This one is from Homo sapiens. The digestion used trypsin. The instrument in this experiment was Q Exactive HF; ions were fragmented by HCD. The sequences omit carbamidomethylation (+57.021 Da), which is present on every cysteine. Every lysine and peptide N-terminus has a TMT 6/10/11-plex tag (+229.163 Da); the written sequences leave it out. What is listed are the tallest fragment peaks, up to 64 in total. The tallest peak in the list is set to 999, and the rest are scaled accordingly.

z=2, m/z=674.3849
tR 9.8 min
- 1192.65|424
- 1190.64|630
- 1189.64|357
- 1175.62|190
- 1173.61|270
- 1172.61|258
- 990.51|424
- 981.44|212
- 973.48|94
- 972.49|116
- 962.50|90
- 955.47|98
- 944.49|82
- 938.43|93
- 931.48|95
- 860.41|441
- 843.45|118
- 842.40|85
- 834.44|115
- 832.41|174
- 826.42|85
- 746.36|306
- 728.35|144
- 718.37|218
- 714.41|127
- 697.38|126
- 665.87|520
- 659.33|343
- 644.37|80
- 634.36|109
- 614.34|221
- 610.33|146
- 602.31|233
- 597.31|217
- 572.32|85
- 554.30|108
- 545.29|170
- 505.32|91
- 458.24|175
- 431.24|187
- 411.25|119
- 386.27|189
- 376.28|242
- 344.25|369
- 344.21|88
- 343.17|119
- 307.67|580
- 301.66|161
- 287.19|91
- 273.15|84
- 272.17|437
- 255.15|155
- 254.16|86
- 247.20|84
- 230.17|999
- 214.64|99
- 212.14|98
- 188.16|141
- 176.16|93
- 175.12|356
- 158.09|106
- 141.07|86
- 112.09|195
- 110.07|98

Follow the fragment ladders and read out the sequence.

The precursor is at m/z 674.3849, its charge is 2+, and its neutral mass is 1346.755 Da.

y ions read from the C-terminal end; the starting point is water plus a proton (19.018):
y1 376.28: +357.26 = K(+229.16)
y2 505.32: +129.04 = E
y3 634.36: +129.04 = E
y5 834.44: +200.08 = a gap (could be A + E, in either order)
y6 962.50: +128.06 = Q
From the last y ion up to MH+: 385.26 = R with the terminal +229.16

b-ion ladder, read starting at the N-terminus, from a single proton (1.007):
b1 386.27: +385.26 = R with the terminal +229.16
b(n) 714.41: +328.14 = an unassigned stretch
b(n) 843.45: +129.04 = E
b(n) 972.49: +129.04 = E
How far from the last b ion to MH+ minus water? 357.26 = K(+229.16)

What the steps support is RQ<200.08>EEK; they leave the rest open.

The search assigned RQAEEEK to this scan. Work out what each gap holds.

200.08: AE, 200.080 by calculation
Whole peptide: calculated 1346.756 Da, measured 1346.755.

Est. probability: 98%
Peak assignments: 376.28: y1, 505.32: y2, 634.36: y3, 834.44: y5, 962.50: y6, 386.27: b1, 714.41: b4, 843.45: b5, 972.49: b6, 944.49: y6-H2O, 697.38: b4-NH3, 826.42: b5-NH3, 955.47: b6-NH3, 665.87: parent-NH3++, 112.09: imm(R-NH3), 230.17: whole tag